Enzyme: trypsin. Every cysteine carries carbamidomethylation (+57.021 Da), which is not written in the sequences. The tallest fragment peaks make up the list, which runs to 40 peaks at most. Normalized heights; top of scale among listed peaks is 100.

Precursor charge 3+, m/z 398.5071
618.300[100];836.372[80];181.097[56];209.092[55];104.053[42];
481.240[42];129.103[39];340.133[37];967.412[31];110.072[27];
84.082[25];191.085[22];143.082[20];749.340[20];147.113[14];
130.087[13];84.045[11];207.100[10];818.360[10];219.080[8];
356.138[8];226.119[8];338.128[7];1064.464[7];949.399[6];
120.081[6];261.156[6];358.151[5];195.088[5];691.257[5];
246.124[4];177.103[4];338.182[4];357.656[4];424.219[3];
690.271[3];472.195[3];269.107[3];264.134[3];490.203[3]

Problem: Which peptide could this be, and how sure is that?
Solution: EPMSMHGYNK (confidence 0.99)

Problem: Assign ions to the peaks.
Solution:
| m/z | ion |
|---|---|
| 618.30 | y5 |
| 836.37 | y7 |
| 209.09 | b2-H2O |
| 104.05 | immonium M |
| 481.24 | y4 |
| 129.10 | y1-H2O |
| 340.13 | b3-H2O |
| 967.41 | y8 |
| 110.07 | immonium H |
| 84.08 | immonium K-NH3 |
| 191.09 | int(MS-CO) |
| 749.34 | y6 |
| 147.11 | y1 |
| 130.09 | y1-NH3 |
| 84.05 | immonium E-H2O |
| 818.36 | y7-H2O |
| 219.08 | int(MS) |
| 356.14 | int(SMH) |
| 338.13 | int(SMH-H2O) |
| 1064.46 | y9 |
| 949.40 | y8-H2O |
| 261.16 | y2 |
| 358.15 | int(HGY) |
| 195.09 | int(HG) |
| 424.22 | y3 |
| 472.20 | int(HGYN) |
| 269.11 | int(MH) |

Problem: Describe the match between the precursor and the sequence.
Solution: Theoretical m/z 398.5074; mass error -0.9 ppm.

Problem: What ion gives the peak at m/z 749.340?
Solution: m/z 749.340 = y6; the last 6 residues (MHGYNK), charge 1+.